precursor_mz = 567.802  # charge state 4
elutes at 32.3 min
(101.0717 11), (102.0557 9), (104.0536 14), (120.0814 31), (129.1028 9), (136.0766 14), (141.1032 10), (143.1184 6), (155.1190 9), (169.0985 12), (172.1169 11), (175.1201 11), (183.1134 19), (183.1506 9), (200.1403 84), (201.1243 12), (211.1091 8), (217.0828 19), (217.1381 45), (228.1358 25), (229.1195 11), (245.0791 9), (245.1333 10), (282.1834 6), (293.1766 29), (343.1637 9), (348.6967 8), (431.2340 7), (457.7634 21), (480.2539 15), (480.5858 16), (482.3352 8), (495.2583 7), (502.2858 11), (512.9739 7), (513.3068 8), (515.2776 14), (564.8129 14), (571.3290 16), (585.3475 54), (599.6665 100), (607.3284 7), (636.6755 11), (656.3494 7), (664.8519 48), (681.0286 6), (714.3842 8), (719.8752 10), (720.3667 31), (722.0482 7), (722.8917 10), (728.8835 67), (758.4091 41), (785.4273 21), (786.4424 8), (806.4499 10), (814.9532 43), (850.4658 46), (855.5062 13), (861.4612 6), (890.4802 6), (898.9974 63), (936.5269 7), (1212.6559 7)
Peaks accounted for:
175.1201  y_1
585.3475  y_5
293.1766  y_5 2+
714.3842  y_6
861.4612  y_7
431.2340  y_7 2+
495.2583  y_9 2+
722.8917  y_13 2+
758.4091  y_14 2+
814.9532  y_15 2+
850.4658  y_16 2+
898.9974  y_17 2+
599.6665  y_17 3+
681.0286  y_19 3+
228.1358  b_2
343.1637  b_3
348.6967  y_6-H2O 2+
806.4499  y_15-NH3 2+
890.4802  y_17-NH3 2+
211.1091  b_2-NH3
200.1403  a_2
141.1032  int. PA-CO
169.0985  int. PA
201.1243  int. LD-CO
217.0828  int. DE-CO
229.1195  int. LD
245.0791  int. DE
282.1834  int. PAL
101.0717  imm Q
102.0557  imm E
120.0814  imm F
Shortlist: {"NLDEPALADRLAGAFEPQKGR": "very high"}
Formula: C98H158N30O32
Matched intensity: 58%
Backbone bonds with an ion: 12 of 20
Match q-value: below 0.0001
Observed mass: 2267.179 Da

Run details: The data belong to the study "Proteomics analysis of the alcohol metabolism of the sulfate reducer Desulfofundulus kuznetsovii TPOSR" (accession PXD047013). Derived from Desulfofundulus sp. TPOSR. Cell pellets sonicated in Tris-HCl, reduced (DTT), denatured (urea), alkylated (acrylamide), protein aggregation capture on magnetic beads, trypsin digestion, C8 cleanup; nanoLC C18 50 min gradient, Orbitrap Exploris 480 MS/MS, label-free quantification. The sample: strain: TPOSR (DSM 110707); genome: GCF_011393055.1; material: cells; treatment: lactate (20 mM) as electron donor; time: mid-exponential phase. Proteolysis: trypsin. These are HCD spectra acquired on Orbitrap Exploris 480.